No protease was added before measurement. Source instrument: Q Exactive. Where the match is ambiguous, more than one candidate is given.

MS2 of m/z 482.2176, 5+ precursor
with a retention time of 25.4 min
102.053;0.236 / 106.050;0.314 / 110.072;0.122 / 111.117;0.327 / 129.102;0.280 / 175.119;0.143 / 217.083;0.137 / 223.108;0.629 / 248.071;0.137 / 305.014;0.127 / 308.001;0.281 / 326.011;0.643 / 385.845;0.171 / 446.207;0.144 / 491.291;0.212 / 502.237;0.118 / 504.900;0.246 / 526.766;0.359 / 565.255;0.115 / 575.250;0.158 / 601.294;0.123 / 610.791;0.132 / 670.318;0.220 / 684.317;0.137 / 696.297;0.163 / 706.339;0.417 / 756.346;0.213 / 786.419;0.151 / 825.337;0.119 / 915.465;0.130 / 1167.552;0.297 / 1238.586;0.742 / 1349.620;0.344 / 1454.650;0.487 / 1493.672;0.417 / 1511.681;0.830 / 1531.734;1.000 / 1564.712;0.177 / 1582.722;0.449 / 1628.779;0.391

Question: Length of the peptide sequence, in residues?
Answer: The peptide has 22 residues.

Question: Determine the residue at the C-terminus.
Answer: Arginine, written R.

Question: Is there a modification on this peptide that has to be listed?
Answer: Modifications to report: none.

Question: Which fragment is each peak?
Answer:
175.119  y1
491.291  y4
786.419  y7
915.465  y8
526.766  y9^2
1167.552  y10
1238.586  y11
684.317  y12^2
1454.650  y13
1511.681  y14
756.346  y14^2
1582.722  y15
696.297  b6
825.337  b7
610.791  y11-H2O^2
1349.620  y12-H2O
1493.672  y14-H2O
1564.712  y15-H2O
223.108  a2
217.083  int SE
446.207  int KMAD
110.072  immonium H

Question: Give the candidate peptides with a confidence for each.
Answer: SYKMADEAGSEADHEGTHSTKR
Confidence in the match: 0.99
Lower-ranked matches: none

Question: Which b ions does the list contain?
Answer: b6 and b7.